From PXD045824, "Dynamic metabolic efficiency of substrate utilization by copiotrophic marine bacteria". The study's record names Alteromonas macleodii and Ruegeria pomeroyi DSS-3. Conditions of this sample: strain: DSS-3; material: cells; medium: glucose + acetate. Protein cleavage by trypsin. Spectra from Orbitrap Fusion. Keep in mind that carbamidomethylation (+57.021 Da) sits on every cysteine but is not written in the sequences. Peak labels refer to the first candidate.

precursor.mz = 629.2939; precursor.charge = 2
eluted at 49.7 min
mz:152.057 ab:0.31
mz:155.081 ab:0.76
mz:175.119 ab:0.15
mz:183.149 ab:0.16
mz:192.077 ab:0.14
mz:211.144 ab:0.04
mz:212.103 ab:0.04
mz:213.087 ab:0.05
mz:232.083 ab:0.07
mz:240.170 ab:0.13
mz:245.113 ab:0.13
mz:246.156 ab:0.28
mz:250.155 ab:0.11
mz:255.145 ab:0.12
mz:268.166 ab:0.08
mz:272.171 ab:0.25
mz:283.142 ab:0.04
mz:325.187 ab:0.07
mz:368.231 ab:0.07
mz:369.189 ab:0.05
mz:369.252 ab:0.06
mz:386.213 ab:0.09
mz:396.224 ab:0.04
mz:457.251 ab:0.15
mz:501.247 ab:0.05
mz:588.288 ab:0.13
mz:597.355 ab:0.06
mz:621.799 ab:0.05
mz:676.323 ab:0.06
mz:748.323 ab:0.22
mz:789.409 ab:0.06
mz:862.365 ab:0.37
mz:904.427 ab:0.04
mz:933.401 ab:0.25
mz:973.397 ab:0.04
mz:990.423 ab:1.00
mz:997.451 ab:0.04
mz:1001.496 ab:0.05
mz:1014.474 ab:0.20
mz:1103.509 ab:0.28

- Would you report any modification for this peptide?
  No, none to report.

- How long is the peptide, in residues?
  12 amino acid residues.

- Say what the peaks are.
  y1 +R (175.12), y2 +P (272.17), y3 +N (386.21), y4 +A (457.25), y5 +M (588.29), y6 +C (748.32), y7 +N (862.37), y8 +A (933.40), y9 +G (990.42), y10 +I (1103.51), b2 +GP (155.08), b3 +I (268.17), b4 +G (325.19), b5 +A (396.22), y2-NH3 (255.15), y3-NH3 (369.19), y9-NH3 (973.40), b3-H2O (250.16), a3 (240.17), a5 (368.23), internal-PI-CO (183.15), internal-PI (211.14), internal-NP (212.10), internal-ANP (283.14)

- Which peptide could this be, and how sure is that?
  GPIGANCMANPR, 0.99

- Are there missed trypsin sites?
  None were missed.

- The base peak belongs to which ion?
  Peak at m/z 990.423, assigned y9: the last 9 residues (GANCMANPR), charge 1+.

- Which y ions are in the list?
  y1, y2, y3, y4, y5, y6, y7, y8, y9 and y10.